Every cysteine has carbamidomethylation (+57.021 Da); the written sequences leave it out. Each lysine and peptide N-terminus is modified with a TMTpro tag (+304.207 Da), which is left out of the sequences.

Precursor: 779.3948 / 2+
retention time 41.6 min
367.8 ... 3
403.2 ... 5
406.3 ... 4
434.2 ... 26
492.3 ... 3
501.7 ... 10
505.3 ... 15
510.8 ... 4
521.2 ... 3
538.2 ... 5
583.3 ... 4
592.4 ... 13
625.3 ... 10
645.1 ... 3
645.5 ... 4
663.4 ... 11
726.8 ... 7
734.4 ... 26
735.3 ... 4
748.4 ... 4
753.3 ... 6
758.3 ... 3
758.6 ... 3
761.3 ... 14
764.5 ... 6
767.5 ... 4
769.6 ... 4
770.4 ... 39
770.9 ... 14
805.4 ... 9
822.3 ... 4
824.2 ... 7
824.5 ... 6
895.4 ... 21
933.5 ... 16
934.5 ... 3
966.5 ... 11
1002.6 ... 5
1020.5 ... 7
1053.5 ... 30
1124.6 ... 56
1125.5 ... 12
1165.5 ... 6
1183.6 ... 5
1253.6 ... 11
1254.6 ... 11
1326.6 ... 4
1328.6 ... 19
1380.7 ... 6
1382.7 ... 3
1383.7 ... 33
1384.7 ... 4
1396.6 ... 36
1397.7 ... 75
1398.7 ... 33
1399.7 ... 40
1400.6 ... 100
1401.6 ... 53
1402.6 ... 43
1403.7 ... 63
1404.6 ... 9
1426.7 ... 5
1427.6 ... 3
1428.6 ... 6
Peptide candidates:
- EASAAAQSYAER | 99%
Chemical formula: C59[13C]7H105N17[15N]2O24 | Calculated mass: 1556.7755 Da | Cleavages seen: 11 of 11 | Protein match: Transcriptional regulator, GntR family (KY5_1603c, A0A291Q4H2) | Neutral mass: 1556.775 Da | Residues whose order the peaks leave open: none
Peak identities: 406.3 a1, 434.2 b1, 505.3 b2, 521.2 y4-17, 538.2 y4, 592.4 b3, 625.3 y5, 645.5 b4-18, 663.4 b4, 734.4 b5, 753.3 y6, 770.4 precursor-18^2, 805.4 b6, 824.5 y7, 895.4 y8, 933.5 b7, 934.5 b7 13C, 966.5 y9, 1002.6 b8-18, 1020.5 b8, 1053.5 y10, 1124.6 y11, 1125.5 y11 13C, 1165.5 b9-18, 1183.6 b9, 1254.6 b10, 1383.7 b11, 1384.7 b11 13C

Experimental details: This one is from Streptomyces formicae. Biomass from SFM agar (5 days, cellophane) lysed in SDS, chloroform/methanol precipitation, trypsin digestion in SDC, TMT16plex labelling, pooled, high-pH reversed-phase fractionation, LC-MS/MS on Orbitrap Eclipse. Conditions of this sample: material: whole-cell biomass; medium: SFM agar; time: 5 days growth. Proteolysis: trypsin. Mass spectrometer: Orbitrap Eclipse. Fragmentation method: CID. Fragments were measured at unit resolution, so match them within 0.5 m/z.